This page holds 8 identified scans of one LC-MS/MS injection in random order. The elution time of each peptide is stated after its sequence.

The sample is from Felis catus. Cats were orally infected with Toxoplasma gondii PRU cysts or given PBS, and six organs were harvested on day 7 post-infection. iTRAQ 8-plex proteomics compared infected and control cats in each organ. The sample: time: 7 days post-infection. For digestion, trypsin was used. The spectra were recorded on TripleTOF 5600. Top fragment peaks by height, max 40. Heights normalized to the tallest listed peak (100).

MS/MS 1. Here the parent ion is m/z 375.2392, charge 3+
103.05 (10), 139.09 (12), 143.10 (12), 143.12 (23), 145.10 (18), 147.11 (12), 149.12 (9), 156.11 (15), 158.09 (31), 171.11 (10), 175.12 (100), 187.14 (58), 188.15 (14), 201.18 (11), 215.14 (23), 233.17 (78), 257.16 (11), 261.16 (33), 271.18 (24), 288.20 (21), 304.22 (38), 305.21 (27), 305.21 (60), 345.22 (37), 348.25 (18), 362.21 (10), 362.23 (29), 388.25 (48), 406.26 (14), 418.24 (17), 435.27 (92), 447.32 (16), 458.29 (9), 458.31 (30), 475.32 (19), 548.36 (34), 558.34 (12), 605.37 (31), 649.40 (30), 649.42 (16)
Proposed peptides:
* [iTRAQ8plex]-AVTIFIR	98%
Labelled peaks: 158.09 -> y1-NH3, 175.12 -> y1, 271.18 -> y2-NH3, 288.20 -> y2, 305.21 -> intact tag, 362.21 -> int(TIF), 418.24 -> y3-NH3, 435.27 -> y3, 447.32 -> a2, 475.32 -> b2, 548.36 -> y4, 649.40 -> y5
Retention time: 35.8 min

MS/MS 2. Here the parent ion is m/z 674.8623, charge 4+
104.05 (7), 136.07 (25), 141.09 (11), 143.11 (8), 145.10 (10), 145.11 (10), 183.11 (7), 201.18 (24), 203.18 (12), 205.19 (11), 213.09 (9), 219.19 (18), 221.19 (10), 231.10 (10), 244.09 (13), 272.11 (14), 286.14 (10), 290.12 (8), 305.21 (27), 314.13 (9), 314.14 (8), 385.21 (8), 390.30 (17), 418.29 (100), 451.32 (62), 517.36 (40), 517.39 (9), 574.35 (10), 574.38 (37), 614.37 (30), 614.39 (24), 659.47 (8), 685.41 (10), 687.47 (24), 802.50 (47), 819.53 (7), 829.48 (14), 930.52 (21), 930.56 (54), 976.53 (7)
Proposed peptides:
* [iTRAQ8plex]-IVGLDQVTGMTETAFGSAYK[iTRAQ8plex]	99%
Labelled peaks: 104.05 -> Imm-M, 136.07 -> Imm-Y, 213.09 -> int(TE-H2O), 231.10 -> int(TE), 244.09 -> int(DQ), 272.11 -> int(TGM-H2O), 286.14 -> int(GLD), 290.12 -> int(TGM), 305.21 -> intact tag, 385.21 -> int(VGLD), 390.30 -> a1, 418.29 -> b1, 451.32 -> y1, 517.36 -> b2, 574.38 -> b3, 614.39 -> y2, 685.41 -> y3, 687.47 -> b4, 802.50 -> b5, 829.48 -> y5, 930.56 -> b6, 976.53 -> y6
Retention time: 48.0 min

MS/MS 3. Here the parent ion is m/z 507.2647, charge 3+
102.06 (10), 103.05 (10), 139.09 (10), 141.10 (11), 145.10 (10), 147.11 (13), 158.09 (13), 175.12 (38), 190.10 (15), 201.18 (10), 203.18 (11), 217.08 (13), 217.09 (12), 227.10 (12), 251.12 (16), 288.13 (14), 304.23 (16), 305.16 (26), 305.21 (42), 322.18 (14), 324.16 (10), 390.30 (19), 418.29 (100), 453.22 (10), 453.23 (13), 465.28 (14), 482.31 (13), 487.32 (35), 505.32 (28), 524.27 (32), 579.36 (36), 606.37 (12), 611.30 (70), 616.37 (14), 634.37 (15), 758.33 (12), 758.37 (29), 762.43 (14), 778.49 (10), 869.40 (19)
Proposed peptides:
* [iTRAQ8plex]-ISEQFSAMFR	99%
Labelled peaks: 102.06 -> Imm-E, 158.09 -> y1-NH3, 175.12 -> y1, 217.08 -> int(SE), 305.16 -> y2-NH3, 305.21 -> intact tag, 322.18 -> y2, 390.30 -> a1, 418.29 -> b1, 453.23 -> y3, 487.32 -> b2-H2O, 505.32 -> b2, 524.27 -> y4, 606.37 -> a3, 611.30 -> y5, 616.37 -> b3-H2O, 634.37 -> b3, 758.37 -> y6, 762.43 -> b4, 869.40 -> y7-NH3
Retention time: 43.6 min

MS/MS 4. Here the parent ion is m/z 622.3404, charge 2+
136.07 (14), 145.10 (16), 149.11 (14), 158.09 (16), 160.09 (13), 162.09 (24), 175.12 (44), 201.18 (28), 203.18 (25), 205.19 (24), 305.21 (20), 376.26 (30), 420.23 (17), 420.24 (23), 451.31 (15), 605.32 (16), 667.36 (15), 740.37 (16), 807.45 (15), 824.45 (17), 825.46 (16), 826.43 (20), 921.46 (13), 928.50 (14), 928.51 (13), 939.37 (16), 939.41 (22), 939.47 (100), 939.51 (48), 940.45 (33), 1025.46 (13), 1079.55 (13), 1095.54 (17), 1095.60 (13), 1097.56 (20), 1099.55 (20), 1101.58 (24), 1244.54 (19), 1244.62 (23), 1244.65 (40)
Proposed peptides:
* [iTRAQ8plex]-AQYSALMR	95%
Labelled peaks: 136.07 -> Imm-Y, 158.09 -> y1-NH3, 175.12 -> y1, 376.26 -> b1, 667.36 -> b3, 740.37 -> y6
Retention time: 26.4 min

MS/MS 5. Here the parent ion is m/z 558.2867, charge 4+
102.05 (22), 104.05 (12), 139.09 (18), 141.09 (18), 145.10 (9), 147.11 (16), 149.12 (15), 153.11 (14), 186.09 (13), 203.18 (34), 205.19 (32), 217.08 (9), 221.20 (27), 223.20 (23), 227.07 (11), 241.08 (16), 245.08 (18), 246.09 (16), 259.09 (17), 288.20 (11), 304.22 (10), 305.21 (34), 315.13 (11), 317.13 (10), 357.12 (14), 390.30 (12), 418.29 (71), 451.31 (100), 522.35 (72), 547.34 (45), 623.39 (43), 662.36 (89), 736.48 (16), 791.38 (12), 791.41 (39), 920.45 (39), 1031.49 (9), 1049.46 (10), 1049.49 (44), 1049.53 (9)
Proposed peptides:
* [iTRAQ8plex]-LEDEEEMNAELTAK[iTRAQ8plex]	99%
Labelled peaks: 102.05 -> Imm-E, 104.05 -> Imm-M, 186.09 -> int(NA), 217.08 -> int(ED-CO), 245.08 -> int(ED), 246.09 -> int(MN), 259.09 -> int(EE), 315.13 -> int(NAE), 390.30 -> a1, 418.29 -> b1, 451.31 -> y1, 522.35 -> y2, 547.34 -> b2, 623.39 -> y3, 662.36 -> b3, 736.48 -> y4, 791.41 -> b4, 920.45 -> b5, 1031.49 -> b6-H2O, 1049.49 -> b6
Retention time: 33.6 min

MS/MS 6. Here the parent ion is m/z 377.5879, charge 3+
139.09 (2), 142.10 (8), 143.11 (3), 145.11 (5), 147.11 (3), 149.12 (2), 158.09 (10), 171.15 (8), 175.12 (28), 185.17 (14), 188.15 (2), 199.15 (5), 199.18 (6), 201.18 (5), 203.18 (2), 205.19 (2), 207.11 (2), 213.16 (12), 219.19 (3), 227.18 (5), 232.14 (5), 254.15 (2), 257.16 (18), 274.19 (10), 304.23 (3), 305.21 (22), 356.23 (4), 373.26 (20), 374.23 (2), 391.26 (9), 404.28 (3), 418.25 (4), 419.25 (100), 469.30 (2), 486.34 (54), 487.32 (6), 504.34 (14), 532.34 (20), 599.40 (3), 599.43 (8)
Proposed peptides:
* [iTRAQ8plex]-NLILVVR	99%
Labelled peaks: 158.09 -> y1-NH3, 171.15 -> int(VV-CO), 175.12 -> y1, 185.17 -> int(LV-CO), 199.15 -> int(VV), 199.18 -> int(LI-CO), 213.16 -> int(LV), 227.18 -> int(LI), 257.16 -> y2-NH3, 274.19 -> y2, 356.23 -> y3-NH3, 373.26 -> y3, 391.26 -> a1, 419.25 -> b1, 486.34 -> y4, 504.34 -> a2, 532.34 -> b2, 599.43 -> y5
Retention time: 32.9 min

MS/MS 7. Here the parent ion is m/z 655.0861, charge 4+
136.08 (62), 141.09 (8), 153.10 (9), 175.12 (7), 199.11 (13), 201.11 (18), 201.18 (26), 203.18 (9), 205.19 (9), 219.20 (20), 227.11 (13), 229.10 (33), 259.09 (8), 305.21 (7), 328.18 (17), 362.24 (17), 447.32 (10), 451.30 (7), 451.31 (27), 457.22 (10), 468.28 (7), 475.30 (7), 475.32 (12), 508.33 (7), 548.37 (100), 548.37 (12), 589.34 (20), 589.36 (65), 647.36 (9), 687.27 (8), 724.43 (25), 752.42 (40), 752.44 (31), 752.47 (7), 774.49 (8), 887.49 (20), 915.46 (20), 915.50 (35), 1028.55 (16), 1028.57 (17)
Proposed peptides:
* [iTRAQ8plex]-GLNYYLPMVEDDEPEPK[iTRAQ8plex]	99%
Labelled peaks: 136.08 -> Imm-Y, 362.24 -> b1, 447.32 -> a2, 451.31 -> y1, 475.32 -> b2, 548.37 -> y2, 589.36 -> b3, 687.27 -> int(PMVEDD), 724.43 -> a4, 752.42 -> b4, 887.49 -> a5, 915.50 -> b5, 1028.57 -> b6
Retention time: 42.7 min

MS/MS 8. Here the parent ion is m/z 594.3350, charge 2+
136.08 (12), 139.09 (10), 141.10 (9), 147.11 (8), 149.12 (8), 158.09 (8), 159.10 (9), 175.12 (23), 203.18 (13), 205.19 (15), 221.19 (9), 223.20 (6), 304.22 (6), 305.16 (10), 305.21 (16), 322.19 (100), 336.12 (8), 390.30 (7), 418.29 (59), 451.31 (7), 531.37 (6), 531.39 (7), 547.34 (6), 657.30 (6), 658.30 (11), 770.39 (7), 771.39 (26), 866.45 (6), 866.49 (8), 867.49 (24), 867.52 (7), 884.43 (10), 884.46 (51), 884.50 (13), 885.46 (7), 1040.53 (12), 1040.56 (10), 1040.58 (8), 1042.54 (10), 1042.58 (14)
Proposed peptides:
* [iTRAQ8plex]-ILYGDFR	95%
Labelled peaks: 136.08 -> Imm-Y, 158.09 -> y1-NH3, 175.12 -> y1, 305.16 -> y2-NH3, 322.19 -> y2, 336.12 -> int(YGD), 390.30 -> a1, 418.29 -> b1, 531.39 -> b2, 657.30 -> y5, 770.39 -> y6, 866.49 -> b5
Retention time: 35.5 min